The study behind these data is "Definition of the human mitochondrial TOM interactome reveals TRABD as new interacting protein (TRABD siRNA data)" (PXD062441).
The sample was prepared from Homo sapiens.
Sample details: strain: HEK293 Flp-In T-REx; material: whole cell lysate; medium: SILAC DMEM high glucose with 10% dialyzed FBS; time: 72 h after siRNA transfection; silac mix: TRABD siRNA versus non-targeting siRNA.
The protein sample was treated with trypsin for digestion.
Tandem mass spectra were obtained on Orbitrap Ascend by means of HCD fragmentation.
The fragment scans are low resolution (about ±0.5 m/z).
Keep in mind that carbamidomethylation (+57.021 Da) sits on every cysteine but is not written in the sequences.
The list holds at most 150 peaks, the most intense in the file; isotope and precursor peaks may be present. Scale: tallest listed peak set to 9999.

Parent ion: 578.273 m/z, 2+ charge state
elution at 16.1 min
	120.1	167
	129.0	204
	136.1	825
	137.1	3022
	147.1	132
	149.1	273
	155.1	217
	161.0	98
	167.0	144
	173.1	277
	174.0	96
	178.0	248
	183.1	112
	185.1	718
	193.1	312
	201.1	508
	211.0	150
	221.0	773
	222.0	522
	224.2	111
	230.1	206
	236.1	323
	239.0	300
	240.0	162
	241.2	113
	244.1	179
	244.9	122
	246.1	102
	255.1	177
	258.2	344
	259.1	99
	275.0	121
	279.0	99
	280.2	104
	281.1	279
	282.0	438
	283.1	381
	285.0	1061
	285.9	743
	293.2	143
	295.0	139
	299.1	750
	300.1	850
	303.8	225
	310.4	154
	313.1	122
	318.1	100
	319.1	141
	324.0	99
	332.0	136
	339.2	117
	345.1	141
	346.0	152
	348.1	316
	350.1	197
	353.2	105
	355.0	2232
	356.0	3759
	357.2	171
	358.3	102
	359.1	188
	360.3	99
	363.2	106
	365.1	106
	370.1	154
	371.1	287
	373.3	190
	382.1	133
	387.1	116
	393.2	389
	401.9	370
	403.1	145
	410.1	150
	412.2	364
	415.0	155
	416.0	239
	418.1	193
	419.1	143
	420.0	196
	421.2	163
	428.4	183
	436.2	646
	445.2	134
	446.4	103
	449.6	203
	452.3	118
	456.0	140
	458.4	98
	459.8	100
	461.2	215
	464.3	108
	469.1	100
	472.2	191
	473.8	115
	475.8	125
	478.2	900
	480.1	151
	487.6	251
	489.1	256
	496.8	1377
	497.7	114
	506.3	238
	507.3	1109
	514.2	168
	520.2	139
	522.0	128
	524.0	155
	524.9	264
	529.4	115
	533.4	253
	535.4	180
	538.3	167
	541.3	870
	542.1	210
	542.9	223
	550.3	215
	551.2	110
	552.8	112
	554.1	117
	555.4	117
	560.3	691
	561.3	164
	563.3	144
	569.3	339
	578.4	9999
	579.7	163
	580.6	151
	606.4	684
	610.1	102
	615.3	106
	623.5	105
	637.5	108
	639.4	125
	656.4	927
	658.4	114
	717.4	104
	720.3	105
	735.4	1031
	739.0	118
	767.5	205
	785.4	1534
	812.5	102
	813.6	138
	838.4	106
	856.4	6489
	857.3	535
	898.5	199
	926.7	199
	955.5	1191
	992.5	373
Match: AEGYEVAHGGR[Label:13C(6)15N(4)]
Confidence in the match: 99%
Close rivals: none found
Theoretical neutral mass: 1154.5344 Da
Cleavages seen: 8 of 10
Organism: Homo sapiens
Neutral mass: 1154.531 Da
Peak annotations: y9 955.5 | y5 507.3 | y7 735.4 | y9^2+ 478.2 | imm(Y) 136.1 | y3 299.1 | y1 185.1 | y6 606.4 | y4 436.2 | b2 201.1 | a4 393.2 | b3 258.2 | a2 173.1 | b5 550.3 | a3 230.1